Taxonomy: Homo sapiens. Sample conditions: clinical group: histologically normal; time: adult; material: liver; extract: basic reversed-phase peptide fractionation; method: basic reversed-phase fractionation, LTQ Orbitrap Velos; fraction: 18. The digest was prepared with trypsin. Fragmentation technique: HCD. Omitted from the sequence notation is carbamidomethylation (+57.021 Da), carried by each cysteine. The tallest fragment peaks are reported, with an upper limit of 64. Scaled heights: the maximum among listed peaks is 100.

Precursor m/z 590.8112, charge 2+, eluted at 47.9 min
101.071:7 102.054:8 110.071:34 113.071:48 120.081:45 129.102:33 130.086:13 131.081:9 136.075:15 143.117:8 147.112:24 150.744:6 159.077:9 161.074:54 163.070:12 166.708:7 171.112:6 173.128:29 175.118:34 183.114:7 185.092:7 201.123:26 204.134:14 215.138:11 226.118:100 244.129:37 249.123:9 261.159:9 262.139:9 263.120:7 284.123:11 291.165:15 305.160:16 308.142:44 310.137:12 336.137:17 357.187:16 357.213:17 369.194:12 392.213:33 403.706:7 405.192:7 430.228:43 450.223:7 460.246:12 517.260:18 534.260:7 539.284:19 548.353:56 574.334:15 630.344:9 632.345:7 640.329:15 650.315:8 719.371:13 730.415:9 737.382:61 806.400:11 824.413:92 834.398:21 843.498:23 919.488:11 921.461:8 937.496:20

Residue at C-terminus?
K, that is, lysine.

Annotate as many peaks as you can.
147.112 → y1
204.134 → y2
291.165 → y3
392.213 → y4
539.284 → y5
640.329 → y6
737.382 → y7
369.194 → y7^2
824.413 → y8
937.496 → y9
244.129 → b2
357.213 → b3
129.102 → y1-18
130.086 → y1-17
719.371 → y7-18
806.400 → y8-18
403.706 → y8-18^2
919.488 → y9-18
460.246 → y9-18^2
226.118 → b2-18
173.128 → internal-LS-28
183.114 → internal-LS-18
185.092 → internal-SP
201.123 → internal-LS
249.123 → internal-TF
120.081 → imm F

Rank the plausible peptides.
* [+43.0058]-SLLSPTFTSGK 99%

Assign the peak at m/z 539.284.
The peak at m/z 539.284 is the ion y5, which here means the last 5 residues (FTSGK), charge 1+.

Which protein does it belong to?
Cytochrome P450 3A4 (CYP3A4, P08684), residues 131 to 141; it is shared, with other genes numbering 2.

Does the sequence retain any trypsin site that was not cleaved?
It has none.

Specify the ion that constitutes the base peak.
The m/z 226.118 peak is b2-18, meaning the first 2 residues (SL), charge 1+ after loss of water.